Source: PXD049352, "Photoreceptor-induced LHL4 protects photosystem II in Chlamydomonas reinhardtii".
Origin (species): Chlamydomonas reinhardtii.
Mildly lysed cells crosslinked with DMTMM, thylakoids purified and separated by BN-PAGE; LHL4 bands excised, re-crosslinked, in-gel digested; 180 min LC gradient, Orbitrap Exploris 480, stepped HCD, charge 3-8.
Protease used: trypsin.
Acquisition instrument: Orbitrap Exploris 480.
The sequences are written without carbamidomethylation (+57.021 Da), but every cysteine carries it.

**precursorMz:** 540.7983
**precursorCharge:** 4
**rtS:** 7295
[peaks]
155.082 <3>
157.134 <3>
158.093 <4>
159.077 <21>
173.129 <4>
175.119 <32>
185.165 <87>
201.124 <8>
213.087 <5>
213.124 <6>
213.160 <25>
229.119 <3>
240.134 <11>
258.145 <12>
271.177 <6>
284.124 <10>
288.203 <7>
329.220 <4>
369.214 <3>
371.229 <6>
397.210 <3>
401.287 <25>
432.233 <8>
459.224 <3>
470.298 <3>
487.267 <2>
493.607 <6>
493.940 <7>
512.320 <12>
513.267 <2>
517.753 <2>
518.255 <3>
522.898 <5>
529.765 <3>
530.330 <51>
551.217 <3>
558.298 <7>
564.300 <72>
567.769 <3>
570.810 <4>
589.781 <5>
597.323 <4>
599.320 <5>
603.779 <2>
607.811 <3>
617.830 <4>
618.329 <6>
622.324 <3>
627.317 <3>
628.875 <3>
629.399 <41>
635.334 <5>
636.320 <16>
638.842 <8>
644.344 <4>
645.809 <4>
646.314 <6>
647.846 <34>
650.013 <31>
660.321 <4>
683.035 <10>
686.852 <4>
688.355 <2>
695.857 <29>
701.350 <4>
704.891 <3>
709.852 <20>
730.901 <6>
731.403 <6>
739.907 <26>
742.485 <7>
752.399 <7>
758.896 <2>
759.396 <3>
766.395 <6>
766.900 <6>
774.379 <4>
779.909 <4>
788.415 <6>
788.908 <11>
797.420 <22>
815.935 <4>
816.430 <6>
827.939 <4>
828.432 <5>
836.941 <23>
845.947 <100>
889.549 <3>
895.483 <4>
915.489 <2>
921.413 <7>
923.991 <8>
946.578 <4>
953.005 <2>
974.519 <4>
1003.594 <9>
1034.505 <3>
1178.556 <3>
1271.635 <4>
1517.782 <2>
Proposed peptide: not identified